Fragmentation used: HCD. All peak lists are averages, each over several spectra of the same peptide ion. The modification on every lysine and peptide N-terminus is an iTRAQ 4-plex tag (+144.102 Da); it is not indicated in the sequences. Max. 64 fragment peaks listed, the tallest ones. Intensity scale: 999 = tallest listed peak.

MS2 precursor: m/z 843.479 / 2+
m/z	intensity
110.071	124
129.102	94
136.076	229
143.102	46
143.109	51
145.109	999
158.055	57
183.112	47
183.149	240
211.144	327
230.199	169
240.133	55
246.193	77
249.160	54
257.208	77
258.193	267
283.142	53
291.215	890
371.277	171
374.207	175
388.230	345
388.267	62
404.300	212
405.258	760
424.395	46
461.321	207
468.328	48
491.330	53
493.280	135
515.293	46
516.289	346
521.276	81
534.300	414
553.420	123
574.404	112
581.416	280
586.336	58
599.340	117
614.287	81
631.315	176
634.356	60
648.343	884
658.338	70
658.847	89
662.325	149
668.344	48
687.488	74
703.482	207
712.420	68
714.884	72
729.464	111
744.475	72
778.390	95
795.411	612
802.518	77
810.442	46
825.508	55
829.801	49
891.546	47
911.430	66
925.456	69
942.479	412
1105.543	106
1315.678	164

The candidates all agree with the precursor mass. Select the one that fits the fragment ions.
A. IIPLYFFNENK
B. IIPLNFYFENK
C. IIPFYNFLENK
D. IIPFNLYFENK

Select A (IIPLYFFNENK). Match counts for b and y ions: 16 for A, 11 for B, 9 for C and 10 for D.

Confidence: 0.99
Annotation: 136.076 -> Y immonium | 145.109 -> intact tag | 183.149 -> int(IP-28) | 211.144 -> int(IP) | 230.199 -> a(1) | 258.193 -> b(1) | 291.215 -> y(1) | 371.277 -> b(2) | 374.207 -> int(PLY) | 388.230 -> y(2)-17 | 405.258 -> y(2) | 468.328 -> b(3) | 516.289 -> y(3)-18 | 521.276 -> int(PLYF) | 534.300 -> y(3) | 553.420 -> a(4) | 581.416 -> b(4) | 631.315 -> y(4)-17 | 648.343 -> y(4) | 658.338 -> y(9)^2 | 658.847 -> y(9)^2 13C | 668.344 -> int(PLYFF) | 714.884 -> y(10)^2 | 744.475 -> b(5) | 778.390 -> y(5)-17 | 795.411 -> y(5) | 891.546 -> b(6) | 925.456 -> y(6)-17 | 942.479 -> y(6) | 1105.543 -> y(7) | 1315.678 -> y(9)